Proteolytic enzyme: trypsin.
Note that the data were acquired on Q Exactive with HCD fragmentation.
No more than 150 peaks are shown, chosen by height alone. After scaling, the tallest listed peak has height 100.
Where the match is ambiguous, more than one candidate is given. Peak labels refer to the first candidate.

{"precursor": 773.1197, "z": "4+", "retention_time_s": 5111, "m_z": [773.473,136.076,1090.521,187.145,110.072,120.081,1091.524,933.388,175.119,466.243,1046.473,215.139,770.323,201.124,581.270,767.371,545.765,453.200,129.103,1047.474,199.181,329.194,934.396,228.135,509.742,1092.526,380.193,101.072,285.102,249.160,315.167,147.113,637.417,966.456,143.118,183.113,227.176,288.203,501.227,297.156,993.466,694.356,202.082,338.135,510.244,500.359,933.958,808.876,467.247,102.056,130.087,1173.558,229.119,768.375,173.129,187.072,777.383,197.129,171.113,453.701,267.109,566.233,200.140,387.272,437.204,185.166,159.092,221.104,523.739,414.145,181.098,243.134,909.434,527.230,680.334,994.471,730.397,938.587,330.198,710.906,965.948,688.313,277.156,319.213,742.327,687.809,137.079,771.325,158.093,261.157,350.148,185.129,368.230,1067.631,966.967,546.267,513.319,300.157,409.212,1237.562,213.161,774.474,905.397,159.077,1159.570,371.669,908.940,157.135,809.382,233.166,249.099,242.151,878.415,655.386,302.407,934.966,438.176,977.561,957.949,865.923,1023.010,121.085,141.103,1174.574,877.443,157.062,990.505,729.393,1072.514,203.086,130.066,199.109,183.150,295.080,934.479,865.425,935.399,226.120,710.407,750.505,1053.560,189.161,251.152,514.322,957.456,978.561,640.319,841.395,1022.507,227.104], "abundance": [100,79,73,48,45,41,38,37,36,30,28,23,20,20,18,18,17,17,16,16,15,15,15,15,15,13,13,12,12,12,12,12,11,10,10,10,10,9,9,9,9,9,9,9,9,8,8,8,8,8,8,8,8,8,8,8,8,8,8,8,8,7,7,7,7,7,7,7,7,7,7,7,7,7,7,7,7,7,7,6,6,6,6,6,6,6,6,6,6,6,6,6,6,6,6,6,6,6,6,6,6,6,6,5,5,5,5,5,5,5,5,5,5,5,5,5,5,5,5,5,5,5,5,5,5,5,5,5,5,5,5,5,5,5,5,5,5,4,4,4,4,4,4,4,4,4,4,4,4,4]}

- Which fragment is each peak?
  175.119 (y1 +R); 466.243 (y3 +QY); 581.270 (y4 +D); 680.334 (y5 +V); 767.371 (y6 +S); 993.466 (y8 +PE); 1090.521 (y9 +P); 545.765 (y9 2+); 1237.562 (y10 +M(+15.99)); 687.809 (y11 2+ +H); 808.876 (y13 2+ +IE); 865.425 (y14 2+ +I); 908.940 (y15 2+ +S); 965.948 (y16 2+ +N); 1022.507 (y17 2+ +L); 438.176 (b4); 566.233 (b5 +Q); 770.323 (b7 +GF); 933.388 (b8 +Y); 1046.473 (b9 +L); 523.739 (b9 2+); 1072.514 (y9-H2O); 1173.558 (y10-CH4SO); 933.958 (y16-CH4SO 2+); 990.505 (y17-CH4SO 2+); 158.093 (a2); 742.327 (a7); 905.397 (a8); 173.129 (int SI-CO); 183.113 (int SI-H2O); 199.109 (int PE-CO); 199.181 (int LL-CO); 200.140 (int LN-CO); 201.124 (int SI); 202.082 (int NS); 215.139 (int IE-CO); 227.104 (int PE); 227.176 (int LL); 228.135 (int LN); 243.134 (int IE); 249.099 (int EH-H2O); 249.160 (int YL-CO); 267.109 (int EH); 277.156 (int YL); 285.102 (int HM(+15.99)); 297.156 (int LNS-H2O); 315.167 (int LNS); 380.193 (int IEH); 414.145 (int EHM(+15.99)); 527.230 (int IEHM(+15.99)); 101.072 (imm. Q); 102.056 (imm. E); 110.072 (imm. H); 120.081 (imm. F); 136.076 (imm. Y); 121.085 (imm. F isotope); 137.079 (imm. Y isotope); 467.247 (y3 isotope); 546.267 (y9 2+ isotope); 688.313 (y11 2+ isotope); 768.375 (y6 isotope); 771.325 (b7 isotope); 809.382 (y13 2+ isotope); 865.923 (y14 2+ isotope); 909.434 (y15 2+ isotope); 934.396 (b8 isotope); 935.399 (b8 2nd isotope); 966.456 (y16 2+ isotope); 994.471 (y8 isotope); 1023.010 (y17 2+ isotope); 1047.474 (b9 isotope); 1091.524 (y9 isotope); 1092.526 (y9 2nd isotope)

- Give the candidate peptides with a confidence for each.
  ANDHQGFYLLNSIIEHM(+15.99)PPESVDQYR - secure

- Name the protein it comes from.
  Exportin-2 (CSE1L, P55060), residues 742 to 767.

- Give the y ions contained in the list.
  y1, y3, y4, y5, y6, y8, y9, y10, y11, y13, y14, y15, y16 and y17.

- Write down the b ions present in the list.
  b4, b5, b7, b8 and b9.

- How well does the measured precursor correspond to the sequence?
  Since the calculated m/z is 773.1160, the error works out to +4.8 ppm.